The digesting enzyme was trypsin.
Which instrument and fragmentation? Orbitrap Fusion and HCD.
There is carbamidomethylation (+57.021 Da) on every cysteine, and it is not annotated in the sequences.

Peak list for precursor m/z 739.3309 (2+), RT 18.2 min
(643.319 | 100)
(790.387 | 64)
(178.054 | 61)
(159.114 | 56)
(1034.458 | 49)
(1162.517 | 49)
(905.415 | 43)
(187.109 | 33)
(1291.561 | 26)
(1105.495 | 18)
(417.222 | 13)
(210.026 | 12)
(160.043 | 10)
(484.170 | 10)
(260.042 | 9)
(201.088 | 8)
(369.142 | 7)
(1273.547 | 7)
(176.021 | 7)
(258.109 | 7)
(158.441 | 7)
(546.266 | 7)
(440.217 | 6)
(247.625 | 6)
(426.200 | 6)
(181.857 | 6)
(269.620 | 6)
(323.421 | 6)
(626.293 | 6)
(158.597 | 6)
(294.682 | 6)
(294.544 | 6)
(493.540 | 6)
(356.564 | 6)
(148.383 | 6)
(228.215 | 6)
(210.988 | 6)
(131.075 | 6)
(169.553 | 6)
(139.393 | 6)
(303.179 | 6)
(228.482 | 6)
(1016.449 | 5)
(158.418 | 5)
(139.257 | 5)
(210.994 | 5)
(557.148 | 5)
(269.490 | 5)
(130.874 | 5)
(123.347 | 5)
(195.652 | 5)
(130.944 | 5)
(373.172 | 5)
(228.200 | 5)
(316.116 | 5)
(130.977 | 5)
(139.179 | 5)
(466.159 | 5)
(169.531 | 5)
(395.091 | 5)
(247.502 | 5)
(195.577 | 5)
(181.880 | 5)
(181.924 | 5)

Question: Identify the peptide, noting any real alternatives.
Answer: SVEGAEDFPENGAR - 0.99

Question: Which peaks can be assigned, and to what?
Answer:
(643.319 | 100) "y6"
(790.387 | 64) "y7"
(178.054 | 61) "n/a"
(159.114 | 56) "a2"
(1034.458 | 49) "y9"
(1162.517 | 49) "y11"
(905.415 | 43) "y8"
(187.109 | 33) "b2"
(1291.561 | 26) "y12"
(1105.495 | 18) "y10"
(417.222 | 13) "y4"
(210.026 | 12) "n/a"
(160.043 | 10) "n/a"
(484.170 | 10) "n/a"
(260.042 | 9) "n/a"
(201.088 | 8) "internal AE"
(369.142 | 7) "n/a"
(1273.547 | 7) "y12-H2O"
(176.021 | 7) "n/a"
(258.109 | 7) "internal EGA"
(158.441 | 7) "n/a"
(546.266 | 7) "y5"
(440.217 | 6) "n/a"
(247.625 | 6) "n/a"
(426.200 | 6) "b5-H2O"
(181.857 | 6) "n/a"
(269.620 | 6) "n/a"
(323.421 | 6) "n/a"
(626.293 | 6) "y6-NH3"
(158.597 | 6) "n/a"
(294.682 | 6) "n/a"
(294.544 | 6) "n/a"
(493.540 | 6) "n/a"
(356.564 | 6) "n/a"
(148.383 | 6) "n/a"
(228.215 | 6) "n/a"
(210.988 | 6) "n/a"
(131.075 | 6) "n/a"
(169.553 | 6) "n/a"
(139.393 | 6) "n/a"
(303.179 | 6) "y3"
(228.482 | 6) "n/a"
(1016.449 | 5) "y9-H2O"
(158.418 | 5) "n/a"
(139.257 | 5) "n/a"
(210.994 | 5) "n/a"
(557.148 | 5) "n/a"
(269.490 | 5) "n/a"
(130.874 | 5) "n/a"
(123.347 | 5) "n/a"
(195.652 | 5) "n/a"
(130.944 | 5) "n/a"
(373.172 | 5) "b4"
(228.200 | 5) "n/a"
(316.116 | 5) "internal AED"
(130.977 | 5) "n/a"
(139.179 | 5) "n/a"
(466.159 | 5) "n/a"
(169.531 | 5) "n/a"
(395.091 | 5) "n/a"
(247.502 | 5) "n/a"
(195.577 | 5) "n/a"
(181.880 | 5) "n/a"
(181.924 | 5) "n/a"

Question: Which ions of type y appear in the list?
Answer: y3, y4, y5, y6, y7, y8, y9, y10, y11 and y12.

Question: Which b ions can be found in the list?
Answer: b2 and b4.

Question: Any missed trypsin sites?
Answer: The peptide contains none.

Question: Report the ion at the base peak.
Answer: mz=643.319; ion=y6; description=the last 6 residues (PENGAR), charge 1+